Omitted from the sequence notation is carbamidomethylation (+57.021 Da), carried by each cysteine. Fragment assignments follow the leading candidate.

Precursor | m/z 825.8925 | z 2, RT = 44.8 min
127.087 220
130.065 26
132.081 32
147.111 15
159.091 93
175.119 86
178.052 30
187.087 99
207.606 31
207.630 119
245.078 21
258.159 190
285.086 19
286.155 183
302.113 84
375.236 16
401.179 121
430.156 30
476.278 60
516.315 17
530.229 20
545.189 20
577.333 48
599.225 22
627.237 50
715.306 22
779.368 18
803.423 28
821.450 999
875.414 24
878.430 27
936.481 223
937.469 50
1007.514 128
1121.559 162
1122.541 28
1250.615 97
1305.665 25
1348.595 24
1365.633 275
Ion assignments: y1 +R 175.119, y3 +TV 375.236, y4 +T 476.278, y5 +T 577.333, y7 +PF 821.450, y8 +D 936.481, y9 +A 1007.514, y10 +N 1121.559, y11 +E 1250.615, y12 +D 1365.633, b2 +VW 286.155, b3 +D 401.179, b4 +E 530.229, b6 +NA 715.306, y12-NH3 1348.595, b5-NH3 627.237, a2 258.159, int. DE 245.078, int. WD 302.113, int. DENA 430.156, Imm-W 159.091
Shortlist: {"VWDENADPFTTTVR": "confident, 99%"}
PTMs: none
Theoretical neutral mass: 1649.7686 Da
Intensity explained: 78%
Bond coverage: 10 of 13
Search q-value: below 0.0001
Protein match: Two-component system response regulator (RAM_13340, A0A9R0U812)
Location: 175-188
Species: Amycolatopsis mediterranei
Stretches of unproven order: V1-W2, P8-F9, T12-V13

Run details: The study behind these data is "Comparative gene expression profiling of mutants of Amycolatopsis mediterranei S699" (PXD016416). Origin (species): Amycolatopsis mediterranei S699. Experimental condition: material: cells. Protease for the digest: trypsin. MS instrument: Q Exactive.